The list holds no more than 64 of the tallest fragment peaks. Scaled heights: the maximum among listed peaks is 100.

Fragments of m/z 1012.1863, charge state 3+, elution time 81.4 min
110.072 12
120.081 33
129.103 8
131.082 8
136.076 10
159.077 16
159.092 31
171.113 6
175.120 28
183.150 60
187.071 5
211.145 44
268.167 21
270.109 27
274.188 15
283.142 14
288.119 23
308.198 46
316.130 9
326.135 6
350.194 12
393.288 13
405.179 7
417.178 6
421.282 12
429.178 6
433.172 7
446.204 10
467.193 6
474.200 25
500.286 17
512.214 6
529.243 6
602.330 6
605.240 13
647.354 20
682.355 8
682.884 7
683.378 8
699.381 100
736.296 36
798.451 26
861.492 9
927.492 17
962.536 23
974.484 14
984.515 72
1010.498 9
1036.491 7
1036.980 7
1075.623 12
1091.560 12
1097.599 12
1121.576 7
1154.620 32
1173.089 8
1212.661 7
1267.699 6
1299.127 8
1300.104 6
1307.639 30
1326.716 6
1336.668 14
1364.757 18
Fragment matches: 175.12 -> y1 +R, 274.19 -> y2 +V, 500.29 -> y4 +PE, 647.35 -> y5 +F, 861.49 -> y7 +TI, 962.54 -> y8 +T, 1075.62 -> y9 +L, 1326.72 -> y11 +NH, 1091.56 -> y18^2+, 1173.09 -> y19^2+ +Y, 1307.64 -> y22^2+ +PGD, 211.15 -> b2 +LP, 308.20 -> b3 +P, 421.28 -> b4 +I, 1299.13 -> y22-NH3^2+, 183.15 -> a2, 393.29 -> a4, 268.17 -> int(IPG), 270.11 -> int(PGD), 433.17 -> int(PGDY), 529.24 -> int(LNDW), 110.07 -> immonium H, 120.08 -> immonium F, 136.08 -> immonium Y, 159.09 -> immonium W
Plausible peptides:
  LPPIPGDYPTLNDWENHLTTIFPEVR - confident, 99%
Elemental formula: C141H208N34O41
Calculated monoisotopic mass: 3033.5236 Da
Mass error: +4.4 ppm
Share of listed intensity explained: 46%
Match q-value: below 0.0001
Order taken from the database: L1-P2, P5-D7, P9-E15, N16-H17, T20-I21, P23-E24

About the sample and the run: Proteolytic enzyme: trypsin. Fragmentation method: HCD.